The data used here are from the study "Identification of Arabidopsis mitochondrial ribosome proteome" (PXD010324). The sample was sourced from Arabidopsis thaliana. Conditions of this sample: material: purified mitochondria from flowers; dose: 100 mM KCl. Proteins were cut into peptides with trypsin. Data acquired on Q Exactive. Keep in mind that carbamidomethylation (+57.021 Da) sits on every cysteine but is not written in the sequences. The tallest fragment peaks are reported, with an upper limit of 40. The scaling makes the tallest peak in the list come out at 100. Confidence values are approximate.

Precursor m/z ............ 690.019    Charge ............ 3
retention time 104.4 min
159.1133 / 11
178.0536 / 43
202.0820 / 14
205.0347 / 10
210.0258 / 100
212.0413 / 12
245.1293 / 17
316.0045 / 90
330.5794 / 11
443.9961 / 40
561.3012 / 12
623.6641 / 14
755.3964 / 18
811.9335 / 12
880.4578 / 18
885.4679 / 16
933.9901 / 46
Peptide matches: {"SNPFLGSNKDKGYVSDLAR": "high, 90%"}
Modifications: none
Explained intensity: 28%
Bonds covered: 6 of 18
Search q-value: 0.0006
Neutral mass: 2067.035 Da
Stretches of unproven order: S1-N2, G6-K11, G12-V14, S15-R19
Annotated peaks:
159.1133 / 11 (?)
178.0536 / 43 (?)
202.0820 / 14 (b2)
205.0347 / 10 (?)
210.0258 / 100 (?)
212.0413 / 12 (?)
245.1293 / 17 (?)
316.0045 / 90 (?)
330.5794 / 11 (?)
443.9961 / 40 (?)
561.3012 / 12 (y5)
623.6641 / 14 (?)
755.3964 / 18 (y14(2+))
811.9335 / 12 (y15(2+))
880.4578 / 18 (y8)
885.4679 / 16 (y16(2+))
933.9901 / 46 (y17(2+))